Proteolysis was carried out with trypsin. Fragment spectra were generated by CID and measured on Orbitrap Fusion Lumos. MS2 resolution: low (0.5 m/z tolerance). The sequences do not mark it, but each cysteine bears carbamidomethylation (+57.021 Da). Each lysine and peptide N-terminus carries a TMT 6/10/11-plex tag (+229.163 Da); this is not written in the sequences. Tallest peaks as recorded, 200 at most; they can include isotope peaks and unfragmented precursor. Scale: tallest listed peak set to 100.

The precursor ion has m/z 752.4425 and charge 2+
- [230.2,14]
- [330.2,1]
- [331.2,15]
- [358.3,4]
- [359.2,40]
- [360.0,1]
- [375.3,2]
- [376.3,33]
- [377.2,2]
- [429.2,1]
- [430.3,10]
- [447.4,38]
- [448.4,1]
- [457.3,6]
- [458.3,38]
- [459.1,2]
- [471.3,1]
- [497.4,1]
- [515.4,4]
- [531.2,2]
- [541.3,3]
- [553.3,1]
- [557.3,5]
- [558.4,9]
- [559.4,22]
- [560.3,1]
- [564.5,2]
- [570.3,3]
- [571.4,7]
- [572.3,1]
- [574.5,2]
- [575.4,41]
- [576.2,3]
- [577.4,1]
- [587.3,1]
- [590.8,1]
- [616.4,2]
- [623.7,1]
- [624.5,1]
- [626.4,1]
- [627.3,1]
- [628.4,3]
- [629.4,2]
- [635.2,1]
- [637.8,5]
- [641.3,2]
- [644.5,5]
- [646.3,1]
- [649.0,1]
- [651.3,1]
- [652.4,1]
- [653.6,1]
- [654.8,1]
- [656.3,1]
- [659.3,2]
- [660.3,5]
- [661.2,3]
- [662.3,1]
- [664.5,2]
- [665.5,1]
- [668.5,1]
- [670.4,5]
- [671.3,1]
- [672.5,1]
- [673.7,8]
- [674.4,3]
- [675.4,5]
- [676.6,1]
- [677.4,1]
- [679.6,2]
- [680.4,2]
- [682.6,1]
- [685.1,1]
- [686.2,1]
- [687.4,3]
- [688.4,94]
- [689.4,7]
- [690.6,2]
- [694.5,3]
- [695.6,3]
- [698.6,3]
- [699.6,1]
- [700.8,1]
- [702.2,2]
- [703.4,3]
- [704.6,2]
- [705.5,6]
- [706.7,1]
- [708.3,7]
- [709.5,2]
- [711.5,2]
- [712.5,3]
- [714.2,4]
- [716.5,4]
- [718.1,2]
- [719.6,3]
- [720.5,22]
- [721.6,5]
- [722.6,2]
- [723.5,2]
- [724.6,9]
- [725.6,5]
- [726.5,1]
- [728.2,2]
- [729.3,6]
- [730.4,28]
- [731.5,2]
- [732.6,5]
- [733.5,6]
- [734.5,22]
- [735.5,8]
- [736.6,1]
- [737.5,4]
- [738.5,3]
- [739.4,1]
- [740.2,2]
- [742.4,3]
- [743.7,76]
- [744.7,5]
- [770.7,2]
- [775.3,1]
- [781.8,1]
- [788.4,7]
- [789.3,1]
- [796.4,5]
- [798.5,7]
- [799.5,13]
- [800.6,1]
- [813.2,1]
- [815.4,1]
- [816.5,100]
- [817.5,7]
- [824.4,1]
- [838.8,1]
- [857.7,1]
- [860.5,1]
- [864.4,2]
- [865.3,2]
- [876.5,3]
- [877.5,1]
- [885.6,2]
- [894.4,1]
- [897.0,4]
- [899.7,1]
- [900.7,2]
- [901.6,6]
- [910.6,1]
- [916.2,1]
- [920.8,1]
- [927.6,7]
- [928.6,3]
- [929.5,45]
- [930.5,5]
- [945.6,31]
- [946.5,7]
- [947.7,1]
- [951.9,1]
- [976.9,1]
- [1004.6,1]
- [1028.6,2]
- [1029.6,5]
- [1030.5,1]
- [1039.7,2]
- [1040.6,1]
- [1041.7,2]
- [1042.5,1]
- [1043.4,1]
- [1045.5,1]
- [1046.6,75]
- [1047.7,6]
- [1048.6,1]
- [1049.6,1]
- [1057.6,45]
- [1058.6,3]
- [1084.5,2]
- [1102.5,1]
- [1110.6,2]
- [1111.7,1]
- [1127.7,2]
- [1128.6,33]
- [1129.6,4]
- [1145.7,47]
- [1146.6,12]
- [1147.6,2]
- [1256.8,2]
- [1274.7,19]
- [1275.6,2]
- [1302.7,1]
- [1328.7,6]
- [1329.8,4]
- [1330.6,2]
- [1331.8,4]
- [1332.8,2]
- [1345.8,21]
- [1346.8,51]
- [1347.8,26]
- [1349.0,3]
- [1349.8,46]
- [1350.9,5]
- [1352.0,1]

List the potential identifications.
EVTEQLQAK, 0.99

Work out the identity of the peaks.
y1: 376.3
y2: 447.4
y3: 575.4
y4: 688.4
y6: 945.6
y7: 1046.6
y8: 1145.7
b1: 359.2
b2: 458.3
b3: 559.4
b6: 929.5
b7: 1057.6
b8: 1128.6
y1-H2O: 358.3
y3-H2O: 557.3
y3-NH3: 558.4
y6-H2O: 927.6
b3-H2O: 541.3
a1: 331.2
a5: 788.4
a6: 901.6
a2 or y2-NH3: 430.3
y5-NH3 or b5-NH3: 799.5
y5 or b5: 816.5
precursor-H2O²⁺: 743.7
y1 M+1: 377.2
y2 M+1: 448.4
b2 M+1: 459.1
b3 M+1: 560.3
y3 M+1: 576.2
y4 M+1: 689.4
b6 M+1: 930.5
y6 M+1: 946.5
y7 M+1: 1047.7
b7 M+1: 1058.6
b8 M+1: 1129.6
y8 M+1: 1146.6